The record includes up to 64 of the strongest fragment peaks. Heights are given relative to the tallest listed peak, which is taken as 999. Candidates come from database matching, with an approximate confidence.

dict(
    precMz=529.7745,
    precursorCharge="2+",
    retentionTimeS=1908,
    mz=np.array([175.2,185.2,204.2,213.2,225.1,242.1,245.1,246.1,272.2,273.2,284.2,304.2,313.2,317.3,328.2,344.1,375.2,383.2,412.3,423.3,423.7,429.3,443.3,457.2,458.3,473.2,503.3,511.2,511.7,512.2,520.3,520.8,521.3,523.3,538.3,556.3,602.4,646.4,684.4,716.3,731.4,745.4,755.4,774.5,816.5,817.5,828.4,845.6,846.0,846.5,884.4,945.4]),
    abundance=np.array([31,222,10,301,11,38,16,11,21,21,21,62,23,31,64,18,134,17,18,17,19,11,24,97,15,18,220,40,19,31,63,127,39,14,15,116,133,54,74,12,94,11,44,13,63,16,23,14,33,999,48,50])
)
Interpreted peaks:
y1 175.2
a2 185.2
b2 213.2
y2 304.2
b3 328.2
y3 375.2
b4 457.2
b4 13C 458.3
y4 503.3
precursor-H2O++ 520.8
b5 556.3
y5 602.4
b6 684.4
y6 731.4
b7 755.4
y7-H2O 828.4
y7 846.5
b8 884.4
y8 945.4
Possible peptides: {"IVDEVQAER": 0.99}
Elemental formula: C44H75N13O17; Precursor mass error: -5.6 ppm; Intensity explained: 78%; Cleavages seen: 8 of 8; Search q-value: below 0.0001; Protein: Major vault protein (AB1Y20_012266, A0AB34IRM6); Protein positions: 696-704; Taxon: Prymnesium parvum

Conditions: This one is from Prymnesium parvum. Cleaved with trypsin. Instrument and fragmentation method: Orbitrap Fusion, CID. Fragment m/z values are accurate only to about 0.5.